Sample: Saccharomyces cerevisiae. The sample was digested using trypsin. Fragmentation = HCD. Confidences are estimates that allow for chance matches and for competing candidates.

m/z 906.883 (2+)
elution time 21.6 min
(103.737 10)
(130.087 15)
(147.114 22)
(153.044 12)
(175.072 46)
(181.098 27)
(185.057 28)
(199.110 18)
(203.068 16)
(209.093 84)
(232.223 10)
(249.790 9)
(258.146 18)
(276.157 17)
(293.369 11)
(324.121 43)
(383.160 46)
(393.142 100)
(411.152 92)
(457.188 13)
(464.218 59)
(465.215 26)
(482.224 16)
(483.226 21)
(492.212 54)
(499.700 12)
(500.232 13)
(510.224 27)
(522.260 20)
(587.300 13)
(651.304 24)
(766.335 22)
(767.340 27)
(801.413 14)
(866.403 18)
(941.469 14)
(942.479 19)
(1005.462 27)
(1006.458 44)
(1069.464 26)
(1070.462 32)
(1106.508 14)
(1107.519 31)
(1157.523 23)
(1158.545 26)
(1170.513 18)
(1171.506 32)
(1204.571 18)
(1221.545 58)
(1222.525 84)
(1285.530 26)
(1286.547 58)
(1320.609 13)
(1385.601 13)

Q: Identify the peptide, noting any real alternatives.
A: EPDSVDTGM(+15.99)VDEM(+15.99)VEK [very high]

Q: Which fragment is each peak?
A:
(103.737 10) n/a
(130.087 15) y1-NH3
(147.114 22) y1
(153.044 12) n/a
(175.072 46) n/a
(181.098 27) n/a
(185.057 28) n/a
(199.110 18) a2
(203.068 16) n/a
(209.093 84) b2-H2O
(232.223 10) n/a
(249.790 9) n/a
(258.146 18) y2-H2O
(276.157 17) y2
(293.369 11) n/a
(324.121 43) b3-H2O
(383.160 46) n/a
(393.142 100) n/a
(411.152 92) b4-H2O
(457.188 13) n/a
(464.218 59) n/a
(465.215 26) n/a
(482.224 16) n/a
(483.226 21) n/a
(492.212 54) n/a
(499.700 12) n/a
(500.232 13) n/a
(510.224 27) b5-H2O
(522.260 20) y4
(587.300 13) n/a
(651.304 24) y5
(766.335 22) y6
(767.340 27) n/a
(801.413 14) n/a
(866.403 18) n/a
(941.469 14) n/a
(942.479 19) n/a
(1005.462 27) y9-CH4SO
(1006.458 44) n/a
(1069.464 26) y9
(1070.462 32) y9 M+1
(1106.508 14) y10-CH4SO
(1107.519 31) n/a
(1157.523 23) n/a
(1158.545 26) n/a
(1170.513 18) y10
(1171.506 32) n/a
(1204.571 18) n/a
(1221.545 58) n/a
(1222.525 84) n/a
(1285.530 26) y11
(1286.547 58) n/a
(1320.609 13) y12-CH4SO
(1385.601 13) n/a

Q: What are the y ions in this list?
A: y1, y2, y4, y5, y6, y9, y10 and y11.